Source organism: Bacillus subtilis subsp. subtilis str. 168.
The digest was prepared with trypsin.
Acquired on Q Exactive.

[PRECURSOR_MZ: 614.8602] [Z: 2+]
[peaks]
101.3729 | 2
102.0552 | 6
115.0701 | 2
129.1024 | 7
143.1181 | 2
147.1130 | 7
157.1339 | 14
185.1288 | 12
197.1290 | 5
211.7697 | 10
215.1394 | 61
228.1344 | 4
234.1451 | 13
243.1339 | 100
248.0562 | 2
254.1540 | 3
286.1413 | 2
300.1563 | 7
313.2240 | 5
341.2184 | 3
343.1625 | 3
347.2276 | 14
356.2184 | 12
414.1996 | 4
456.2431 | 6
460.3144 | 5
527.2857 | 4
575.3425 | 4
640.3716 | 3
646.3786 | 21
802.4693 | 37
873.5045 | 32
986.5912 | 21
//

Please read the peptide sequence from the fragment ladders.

The neutral mass is 1227.706 Da for the 2+ precursor at m/z 614.8602.

y ladder (C-terminus first), start = water + proton (19.018):
y1 147.1130: +128.0952 = K
y2 234.1451: +87.0321 = S
y3 347.2276: +113.0825 = L/I
y4 460.3144: +113.0868 = L/I
y5 575.3425: +115.0281 = D
y6 646.3786: +71.0361 = A
y(n) 802.4693: +156.0907 = possibly R, or G + V (order not shown)
y(n) 873.5045: +71.0352 = A
y(n) 986.5912: +113.0867 = L/I
Gap from the last y ion to MH+: 242.12 = possibly E + L/I, or K + N (order not shown)

The b series is read from the N-terminus and starts from a proton (1.007):
b2 243.1339: +242.1266 = possibly E + L/I, or K + N (order not shown)
b3 356.2184: +113.0845 = L/I

These singly charged ions give only part of the sequence: [gap 242.1266]LA[gap 156.0907]ADLLSK. I and L are not distinguished.

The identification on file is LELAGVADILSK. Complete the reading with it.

Gap 242.1266 -> LE (242.127)
Gap 156.0907 -> GV (156.090)
The whole peptide comes to 1227.707 Da, against 1227.706 measured.

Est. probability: 0.99
Assigned peaks: 102.0552 = immonium E, 129.1024 = y1-H2O, 147.1130 = y1, 157.1339 = int LA-CO, 185.1288 = int LA, 215.1394 = a2, 228.1344 = int AGV, 234.1451 = y2, 243.1339 = b2, 286.1413 = int VAD, 300.1563 = int ADI, 341.2184 = int LAGV, 343.1625 = int GVAD, 347.2276 = y3, 356.2184 = b3, 460.3144 = y4, 575.3425 = y5, 646.3786 = y6, 802.4693 = y8, 873.5045 = y9, 986.5912 = y10